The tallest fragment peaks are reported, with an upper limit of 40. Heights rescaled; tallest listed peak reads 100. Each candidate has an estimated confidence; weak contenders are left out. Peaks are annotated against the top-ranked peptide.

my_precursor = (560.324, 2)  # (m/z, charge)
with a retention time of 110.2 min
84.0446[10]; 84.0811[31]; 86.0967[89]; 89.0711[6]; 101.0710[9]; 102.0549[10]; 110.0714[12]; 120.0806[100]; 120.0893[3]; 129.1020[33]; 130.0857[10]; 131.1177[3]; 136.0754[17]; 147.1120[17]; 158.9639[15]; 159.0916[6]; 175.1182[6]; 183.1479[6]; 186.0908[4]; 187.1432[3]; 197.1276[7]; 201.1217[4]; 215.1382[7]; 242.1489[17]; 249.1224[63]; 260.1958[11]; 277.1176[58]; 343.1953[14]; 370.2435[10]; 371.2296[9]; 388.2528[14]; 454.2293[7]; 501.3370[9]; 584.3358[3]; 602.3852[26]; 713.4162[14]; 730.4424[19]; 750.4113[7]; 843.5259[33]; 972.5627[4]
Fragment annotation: 147.1120 (y1), 260.1958 (y2), 388.2528 (y3), 501.3370 (y4), 602.3852 (y5), 730.4424 (y6), 843.5259 (y7), 972.5627 (y8), 277.1176 (b2), 129.1020 (y1-H2O), 130.0857 (y1-NH3), 370.2435 (y3-H2O), 371.2296 (y3-NH3), 713.4162 (y6-NH3), 249.1224 (a2), 187.1432 (internal TI-CO), 197.1276 (internal TI-H2O), 215.1382 (internal TI), 242.1489 (internal LQ), 343.1953 (internal LQT), 84.0446 (imm(E-H2O)), 84.0811 (imm(K-NH3)), 86.0967 (imm(L/I)), 101.0710 (imm(Q)), 102.0549 (imm(E)), 120.0806 (imm(F))
Peptide matches:
1. FELQTIQIK (99%)
Mods: none
Monoisotopic mass: 1118.6336 Da
Intensity explained: 86%
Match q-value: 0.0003
From protein: Lysophosphatidic acid:oleoyl-CoA acyltransferase 1 (LOA1, Q06508)
Order not fixed by the main ion series: none

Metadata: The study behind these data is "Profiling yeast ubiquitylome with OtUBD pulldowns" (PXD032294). Taxonomy: Saccharomyces cerevisiae. Protease: trypsin. What were the spectra measured on? Q Exactive.